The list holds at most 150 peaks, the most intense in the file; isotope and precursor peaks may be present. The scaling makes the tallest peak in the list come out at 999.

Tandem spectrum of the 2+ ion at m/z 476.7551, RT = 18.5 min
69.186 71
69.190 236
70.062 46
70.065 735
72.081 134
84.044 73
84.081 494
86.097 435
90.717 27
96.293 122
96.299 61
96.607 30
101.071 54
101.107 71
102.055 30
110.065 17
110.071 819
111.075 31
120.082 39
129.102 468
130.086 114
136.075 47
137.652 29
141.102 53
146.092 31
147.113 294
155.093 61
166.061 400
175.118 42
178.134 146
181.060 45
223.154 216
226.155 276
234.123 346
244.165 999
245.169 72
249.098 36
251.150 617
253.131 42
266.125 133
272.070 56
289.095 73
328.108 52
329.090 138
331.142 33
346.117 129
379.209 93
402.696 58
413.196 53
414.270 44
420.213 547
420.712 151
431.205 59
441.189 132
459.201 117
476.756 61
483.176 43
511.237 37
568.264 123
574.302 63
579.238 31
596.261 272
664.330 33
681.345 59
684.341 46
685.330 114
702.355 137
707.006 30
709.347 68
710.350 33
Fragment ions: immonium P at 70.065, immonium Q-NH3 at 84.044, immonium K-NH3 at 84.081, immonium L/I at 86.097, immonium Q at 101.071, immonium K at 101.107, immonium H at 110.071, immonium H isotope at 111.075, y(1)-H2O at 129.102, y(1)-NH3 at 130.086, y(1) at 147.113, a(2) at 223.154, y(2)-H2O at 226.155, y(2) at 244.165, y(2) isotope at 245.169, b(2) at 251.150, internal HQ at 266.125, internal QC[Carbamidomethyl] at 289.095, internal C[Carbamidomethyl]GL at 331.142, internal QC[Carbamidomethyl]G at 346.117, b(3) at 379.209, y(4) at 414.270, y(7)++ at 420.213, y(7)++ isotope at 420.712, internal QC[Carbamidomethyl]GL at 459.201, p++ at 476.756, internal HQC[Carbamidomethyl]G at 483.176, a(5) at 568.264, y(5) at 574.302, b(5)-NH3 at 579.238, b(5) at 596.261, a(6) at 681.345, y(6)-NH3 at 685.330, y(6) at 702.355, b(6) at 709.347, b(6) isotope at 710.350
Best hit: LHQC[Carbamidomethyl]GLPK
Match probability: 0.99
Chemical formula: C41H69N13O11S
Error: -0.4 ppm
Cleavages seen: 7 of 7
Species: Escherichia coli
Precursor neutral mass: 951.496 Da

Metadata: Species sampled: Escherichia coli. Protease for the digest: trypsin. Fragmentation: HCD; instrument: Q Exactive.